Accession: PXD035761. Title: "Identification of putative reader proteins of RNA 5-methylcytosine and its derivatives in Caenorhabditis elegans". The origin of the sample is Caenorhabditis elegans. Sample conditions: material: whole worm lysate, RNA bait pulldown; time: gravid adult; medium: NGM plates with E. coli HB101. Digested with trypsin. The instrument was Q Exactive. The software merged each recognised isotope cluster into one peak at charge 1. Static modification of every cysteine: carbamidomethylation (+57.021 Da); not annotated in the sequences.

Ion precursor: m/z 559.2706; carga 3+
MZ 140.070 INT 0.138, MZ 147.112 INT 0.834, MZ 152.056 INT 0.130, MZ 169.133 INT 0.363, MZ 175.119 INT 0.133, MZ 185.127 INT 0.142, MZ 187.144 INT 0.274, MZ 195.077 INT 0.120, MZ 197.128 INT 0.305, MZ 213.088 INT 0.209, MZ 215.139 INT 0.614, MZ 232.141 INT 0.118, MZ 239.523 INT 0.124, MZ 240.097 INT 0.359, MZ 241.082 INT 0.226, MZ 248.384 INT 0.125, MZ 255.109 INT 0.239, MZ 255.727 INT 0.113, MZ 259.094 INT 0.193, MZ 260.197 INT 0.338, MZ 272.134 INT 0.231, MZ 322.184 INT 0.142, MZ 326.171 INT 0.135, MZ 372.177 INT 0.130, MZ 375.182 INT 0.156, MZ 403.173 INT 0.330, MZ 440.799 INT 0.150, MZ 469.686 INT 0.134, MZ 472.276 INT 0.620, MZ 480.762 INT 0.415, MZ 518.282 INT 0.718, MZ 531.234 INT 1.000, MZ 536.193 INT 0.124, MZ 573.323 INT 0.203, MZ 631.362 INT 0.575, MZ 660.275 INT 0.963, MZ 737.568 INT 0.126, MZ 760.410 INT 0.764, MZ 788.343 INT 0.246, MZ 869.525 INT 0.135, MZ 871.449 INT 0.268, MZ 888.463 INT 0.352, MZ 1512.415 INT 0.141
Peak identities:
mz,ion
147.112,y1
260.197,y2
518.282,y4
631.362,y5
760.410,y6
888.463,y7
272.134,b2
403.173,b3
531.234,b4
660.275,b5
788.343,b6
871.449,y7-NH3
255.109,b2-NH3
375.182,a3
241.082,int. EE-H2O
259.094,int. EE
372.177,int. EIE
Possible sequences:
- DRMQEQQEIEELK (confident, 99%)
PTMs: none
Explained intensity: 57%
Bonds covered: 10 of 12
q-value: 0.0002
Source protein: RRM domain-containing protein (rbm-25, H2L2D0)
Position in protein: 402-414
Species: Caenorhabditis elegans
Precursor neutral mass: 1674.790 Da